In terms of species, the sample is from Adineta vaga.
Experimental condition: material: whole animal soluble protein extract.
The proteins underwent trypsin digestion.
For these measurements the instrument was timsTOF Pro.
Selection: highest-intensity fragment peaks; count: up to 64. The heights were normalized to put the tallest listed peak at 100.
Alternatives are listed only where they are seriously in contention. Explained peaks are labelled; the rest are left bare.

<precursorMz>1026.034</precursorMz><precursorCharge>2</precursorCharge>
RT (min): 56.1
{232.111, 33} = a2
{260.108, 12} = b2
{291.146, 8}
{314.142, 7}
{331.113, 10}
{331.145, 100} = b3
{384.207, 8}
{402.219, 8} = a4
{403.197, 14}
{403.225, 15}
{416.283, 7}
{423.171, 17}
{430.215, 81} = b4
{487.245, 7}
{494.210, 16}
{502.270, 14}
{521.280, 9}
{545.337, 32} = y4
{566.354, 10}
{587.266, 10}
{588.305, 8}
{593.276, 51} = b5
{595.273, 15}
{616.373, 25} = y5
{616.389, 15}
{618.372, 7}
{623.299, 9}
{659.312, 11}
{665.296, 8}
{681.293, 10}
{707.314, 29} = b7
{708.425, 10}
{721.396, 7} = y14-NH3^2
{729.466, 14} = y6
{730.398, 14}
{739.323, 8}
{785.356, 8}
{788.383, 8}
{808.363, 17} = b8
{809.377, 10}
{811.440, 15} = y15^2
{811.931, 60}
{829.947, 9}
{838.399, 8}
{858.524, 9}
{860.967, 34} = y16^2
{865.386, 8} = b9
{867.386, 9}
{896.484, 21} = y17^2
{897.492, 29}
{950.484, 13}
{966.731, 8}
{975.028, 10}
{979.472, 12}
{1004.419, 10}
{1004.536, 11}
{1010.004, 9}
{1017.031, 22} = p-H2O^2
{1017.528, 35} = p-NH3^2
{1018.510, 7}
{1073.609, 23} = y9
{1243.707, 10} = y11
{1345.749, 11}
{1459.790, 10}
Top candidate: C[Carbamidomethyl]VAVYGGTGISEQIAELKR (confidence 99%)
Share of listed intensity explained: 53%; Neutral mass: 2050.053 Da